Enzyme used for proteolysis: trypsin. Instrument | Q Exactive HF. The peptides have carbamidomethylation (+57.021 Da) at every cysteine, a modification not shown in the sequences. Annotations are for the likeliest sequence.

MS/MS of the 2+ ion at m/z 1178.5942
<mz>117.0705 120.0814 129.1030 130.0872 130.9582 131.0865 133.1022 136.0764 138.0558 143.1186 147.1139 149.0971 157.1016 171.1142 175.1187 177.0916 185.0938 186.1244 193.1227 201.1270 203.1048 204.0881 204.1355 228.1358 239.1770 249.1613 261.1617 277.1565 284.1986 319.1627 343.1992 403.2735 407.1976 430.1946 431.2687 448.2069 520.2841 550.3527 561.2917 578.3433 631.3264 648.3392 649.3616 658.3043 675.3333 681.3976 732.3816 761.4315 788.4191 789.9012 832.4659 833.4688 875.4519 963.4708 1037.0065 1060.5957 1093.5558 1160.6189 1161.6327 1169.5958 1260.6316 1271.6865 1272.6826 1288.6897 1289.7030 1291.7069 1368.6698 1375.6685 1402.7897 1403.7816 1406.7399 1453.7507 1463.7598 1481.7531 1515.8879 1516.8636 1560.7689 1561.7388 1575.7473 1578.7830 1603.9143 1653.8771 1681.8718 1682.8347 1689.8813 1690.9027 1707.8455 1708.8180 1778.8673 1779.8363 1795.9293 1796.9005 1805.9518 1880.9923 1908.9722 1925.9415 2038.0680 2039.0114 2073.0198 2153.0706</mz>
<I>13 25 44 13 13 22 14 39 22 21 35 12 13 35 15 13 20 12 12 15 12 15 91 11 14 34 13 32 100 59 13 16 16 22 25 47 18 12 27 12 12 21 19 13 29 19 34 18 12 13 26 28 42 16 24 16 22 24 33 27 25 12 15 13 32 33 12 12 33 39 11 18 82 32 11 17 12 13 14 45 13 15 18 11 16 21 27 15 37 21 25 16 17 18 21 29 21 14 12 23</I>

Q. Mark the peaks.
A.
  284.1986 b3
  204.1355 y2
  1463.7598 y13
  319.1627 y3
  448.2069 y4
  1578.7830 y14
  129.1030 y1-H2O
  875.4519 y8
  1778.8673 y16
  147.1139 y1
  171.1142 b2
  732.3816 y13++
  1291.7069 y11
  1481.7531 b13
  675.3333 y6
  1925.9415 y17
  1707.8455 y15
  1169.5958 precursor-H2O++
  561.2917 y5
  120.0814 immonium F
  1795.9293 b16
  431.2687 b4
  1037.0065 y18++
  2153.0706 b19
  1093.5558 y19++
  430.1946 y4-H2O
  143.1186 a2
  1453.7507 a13
  1681.8718 b15
  963.4708 y17++
  403.2735 a4
  1653.8771 a15
  130.0872 y1-NH3
  658.3043 y6-NH3
  789.9012 y14++
  261.1617 internal-LF
  2073.0198 y18
  186.1244 y2-H2O
  1368.6698 b12
  578.3433 b5
  1560.7689 y14-H2O
  788.4191 y7
  228.1358 internal-LN
  1406.7399 y12

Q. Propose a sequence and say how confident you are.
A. GLLFFAEN(+0.98)GDRFISLNIEDGK
Certainty: 0.90
Could also be: nothing close

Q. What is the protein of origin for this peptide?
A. Laminin subunit alpha-3 (LAMA3, Q16787), residues 2633 to 2653.

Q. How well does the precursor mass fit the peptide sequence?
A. Referenced to the computed m/z of 1178.5946, the error is -0.4 ppm.